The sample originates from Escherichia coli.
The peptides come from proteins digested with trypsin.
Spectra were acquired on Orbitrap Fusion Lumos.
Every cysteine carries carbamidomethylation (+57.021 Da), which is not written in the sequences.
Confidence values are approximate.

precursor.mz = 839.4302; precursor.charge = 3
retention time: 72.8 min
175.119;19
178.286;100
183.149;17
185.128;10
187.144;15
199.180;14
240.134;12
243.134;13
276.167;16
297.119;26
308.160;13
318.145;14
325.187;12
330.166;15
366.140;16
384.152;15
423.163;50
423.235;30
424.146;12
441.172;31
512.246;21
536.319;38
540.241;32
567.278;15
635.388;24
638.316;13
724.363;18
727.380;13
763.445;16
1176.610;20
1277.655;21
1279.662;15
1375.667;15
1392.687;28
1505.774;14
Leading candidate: (-17.03)-QNASGVVTGLTIDTGNNQQVLFTR (confidence 0.99)
Modified residues: cyclisation to pyroglutamate on the N-terminus
Elemental formula: C107H174N32O38
Monoisotopic mass: 2515.2667 Da
Matched intensity: 61%
Bonds covered: 14 of 23
Organism: Escherichia coli
Residues whose order the peaks leave open: Q1-A3, V7-T11, G15-Q18
Ion assignments: y1 (175.119) | y2 (276.167) | b3 (297.119) | int. TID (330.166) | b4-H2O (366.140) | b4 (384.152) | b5-H2O (423.163) | y3 (423.235) | b5-NH3 (424.146) | b5 (441.172) | a6 (512.246) | y4 (536.319) | b6 (540.241) | y5 (635.388) | y6 (763.445) | y10 (1176.610) | y11 (1277.655) | y12-NH3 (1375.667) | y12 (1392.687) | y13 (1505.774)